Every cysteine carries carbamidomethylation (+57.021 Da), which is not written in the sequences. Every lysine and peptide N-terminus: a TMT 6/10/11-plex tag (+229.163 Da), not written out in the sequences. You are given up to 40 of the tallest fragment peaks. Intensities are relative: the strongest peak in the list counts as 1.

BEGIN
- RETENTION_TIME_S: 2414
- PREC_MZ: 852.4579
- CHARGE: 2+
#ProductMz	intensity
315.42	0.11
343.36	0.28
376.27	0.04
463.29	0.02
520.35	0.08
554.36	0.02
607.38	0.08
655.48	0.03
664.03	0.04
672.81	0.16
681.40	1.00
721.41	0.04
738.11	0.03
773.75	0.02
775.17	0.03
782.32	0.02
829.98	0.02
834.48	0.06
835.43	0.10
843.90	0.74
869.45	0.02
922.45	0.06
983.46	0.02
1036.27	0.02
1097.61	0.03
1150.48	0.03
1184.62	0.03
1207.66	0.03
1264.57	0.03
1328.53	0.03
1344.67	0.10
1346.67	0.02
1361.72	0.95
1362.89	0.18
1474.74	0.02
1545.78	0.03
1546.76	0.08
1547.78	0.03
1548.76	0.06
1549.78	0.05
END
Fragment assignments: y(1) 376.27 | y(2) 463.29 | y(3) 520.35 | y(4) 607.38 | y(5) 721.41 | y(6) 835.43 | y(7) 922.45 | y(9) 1150.48 | y(10) 1207.66 | y(11) 1264.57 | y(12) 1361.72 | y(12)^2 681.40 | b(1) 343.36 | b(4) 554.36 | b(6) 782.32 | b(7) 869.45 | b(8) 983.46 | b(9) 1097.61 | b(10) 1184.62 | b(12) 1328.53 | y(12)-NH3 1344.67 | a(1) 315.42 | y(12)-H2O^2 or y(12)-NH3^2 672.81 | prec-H2O^2 843.90 | y(12) M+1 1362.89
Proposed peptide: LPGGNNSNNSGSK (prob. 0.99)
Elemental formula: C64[13C]8H120N20[15N]2O25 | Precursor error: +0.5 ppm | Cleavages seen: 11 of 12 | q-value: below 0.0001 | Taxon: Mus musculus | Neutral mass: 1702.901 Da | Residues the ladder does not order: none

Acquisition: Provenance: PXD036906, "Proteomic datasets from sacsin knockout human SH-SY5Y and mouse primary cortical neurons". Species sampled: Mus musculus. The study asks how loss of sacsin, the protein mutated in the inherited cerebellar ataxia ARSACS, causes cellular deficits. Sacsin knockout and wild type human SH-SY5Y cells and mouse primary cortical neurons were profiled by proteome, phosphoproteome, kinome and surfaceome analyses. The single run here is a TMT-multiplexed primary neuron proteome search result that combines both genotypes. The digestion used trypsin. Fragmentation was carried out by CID. Fragment tolerance: 0.5 m/z.